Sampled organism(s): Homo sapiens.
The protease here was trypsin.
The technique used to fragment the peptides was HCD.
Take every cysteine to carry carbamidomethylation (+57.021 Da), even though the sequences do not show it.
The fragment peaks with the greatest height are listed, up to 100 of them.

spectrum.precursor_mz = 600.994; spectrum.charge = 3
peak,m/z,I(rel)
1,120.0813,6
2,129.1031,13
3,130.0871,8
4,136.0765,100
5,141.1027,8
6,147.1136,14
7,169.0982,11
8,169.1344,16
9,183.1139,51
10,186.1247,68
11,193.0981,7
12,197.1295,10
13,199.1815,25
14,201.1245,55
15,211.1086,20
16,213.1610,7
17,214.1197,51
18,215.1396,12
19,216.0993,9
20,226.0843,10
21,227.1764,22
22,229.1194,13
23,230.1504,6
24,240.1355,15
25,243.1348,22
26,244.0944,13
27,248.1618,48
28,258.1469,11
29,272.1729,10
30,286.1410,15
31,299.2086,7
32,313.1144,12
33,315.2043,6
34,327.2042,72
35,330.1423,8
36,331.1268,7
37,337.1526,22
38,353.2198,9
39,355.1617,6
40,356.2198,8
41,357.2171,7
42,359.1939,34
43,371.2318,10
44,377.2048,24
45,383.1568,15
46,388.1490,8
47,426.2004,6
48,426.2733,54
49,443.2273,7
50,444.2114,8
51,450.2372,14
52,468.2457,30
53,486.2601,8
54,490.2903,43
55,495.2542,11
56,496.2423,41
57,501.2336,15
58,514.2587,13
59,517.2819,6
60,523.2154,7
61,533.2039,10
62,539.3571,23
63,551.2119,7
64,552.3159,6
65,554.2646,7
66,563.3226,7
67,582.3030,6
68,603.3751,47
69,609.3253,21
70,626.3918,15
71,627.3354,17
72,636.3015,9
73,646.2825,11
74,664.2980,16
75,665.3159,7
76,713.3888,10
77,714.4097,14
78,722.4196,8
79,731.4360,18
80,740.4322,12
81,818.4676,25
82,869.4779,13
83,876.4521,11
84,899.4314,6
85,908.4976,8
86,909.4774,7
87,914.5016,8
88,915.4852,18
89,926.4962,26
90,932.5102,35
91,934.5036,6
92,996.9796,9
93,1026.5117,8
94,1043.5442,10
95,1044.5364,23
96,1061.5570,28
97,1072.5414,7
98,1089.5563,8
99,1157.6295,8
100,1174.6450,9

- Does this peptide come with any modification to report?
  Yes. Mods: deamidation on N4.

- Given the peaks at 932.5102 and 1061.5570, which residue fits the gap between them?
  Observed difference: 129.0468. Matching residue: glutamate (E). Residue mass: 129.0426.

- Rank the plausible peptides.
  EVGN(deam)LLLENSQLLETK
Posterior probability: 0.99

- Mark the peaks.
  147.1136 (y1) | 248.1618 (y2) | 377.2048 (y3) | 490.2903 (y4) | 603.3751 (y5) | 731.4360 (y6) | 818.4676 (y7) | 932.5102 (y8) | 1061.5570 (y9) | 1174.6450 (y10) | 229.1194 (b2) | 286.1410 (b3) | 514.2587 (b5) | 627.3354 (b6) | 740.4322 (b7) | 869.4779 (b8) | 129.1031 (y1-H2O) | 130.0871 (y1-NH3) | 230.1504 (y2-H2O) | 359.1939 (y3-H2O) | 714.4097 (y6-NH3) | 357.2171 (y6-H2O++) | 914.5016 (y8-H2O) | 915.4852 (y8-NH3) | 1043.5442 (y9-H2O) | 1044.5364 (y9-NH3) | 211.1086 (b2-H2O) | 383.1568 (b4-H2O) | 496.2423 (b5-H2O) | 609.3253 (b6-H2O) | 722.4196 (b7-H2O) | 201.1245 (a2) | 258.1469 (a3) | 486.2601 (a5) | 313.1144 (int ENS-H2O) | 330.1423 (int NSQ) | 331.1268 (int ENS) | 356.2198 (int LLE) | 443.2273 (int NSQL) | 444.2114 (int LENS)

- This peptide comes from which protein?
  C-Jun-amino-terminal kinase-interacting protein 3 (MAPK8IP3, Q9UPT6), residues 419 to 434.

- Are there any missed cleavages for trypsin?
  None were missed.

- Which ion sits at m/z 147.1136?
  m/z 147.1136 = y1; the last residue (K), charge 1+.

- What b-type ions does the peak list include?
  b2, b3, b5, b6, b7 and b8.